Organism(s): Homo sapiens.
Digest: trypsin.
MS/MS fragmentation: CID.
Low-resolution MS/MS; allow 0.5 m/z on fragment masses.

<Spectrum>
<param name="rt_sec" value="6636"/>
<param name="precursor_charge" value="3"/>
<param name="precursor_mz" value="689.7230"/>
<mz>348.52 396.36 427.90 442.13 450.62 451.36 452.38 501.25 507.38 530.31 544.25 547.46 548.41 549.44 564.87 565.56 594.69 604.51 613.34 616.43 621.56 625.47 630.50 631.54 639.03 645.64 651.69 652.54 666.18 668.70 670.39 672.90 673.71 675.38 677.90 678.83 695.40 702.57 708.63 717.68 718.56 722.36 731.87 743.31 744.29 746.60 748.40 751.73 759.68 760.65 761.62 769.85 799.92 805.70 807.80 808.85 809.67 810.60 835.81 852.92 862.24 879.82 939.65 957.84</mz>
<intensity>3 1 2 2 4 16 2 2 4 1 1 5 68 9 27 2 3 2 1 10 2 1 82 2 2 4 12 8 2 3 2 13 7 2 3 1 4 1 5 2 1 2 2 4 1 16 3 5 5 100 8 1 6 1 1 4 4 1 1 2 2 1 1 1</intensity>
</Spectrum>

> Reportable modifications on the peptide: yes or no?
Yes - a TMTpro tag on the N-terminus and a TMTpro tag on K12.

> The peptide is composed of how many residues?
12 residues.

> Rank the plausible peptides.
[TMTpro]-ETHEVLDMLFPK[TMTpro]
Estimated probability: 0.99

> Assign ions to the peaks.
y1 451.36
y1 isotope 452.38
y2 548.41
y2 isotope 549.44
b7 2+ 564.87
b8 2+ 630.50
y3 695.40
b10 2+ 760.65

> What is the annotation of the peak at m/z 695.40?
At m/z 695.40 the ion is y3, which denotes the last 3 residues (FPK), charge 1+.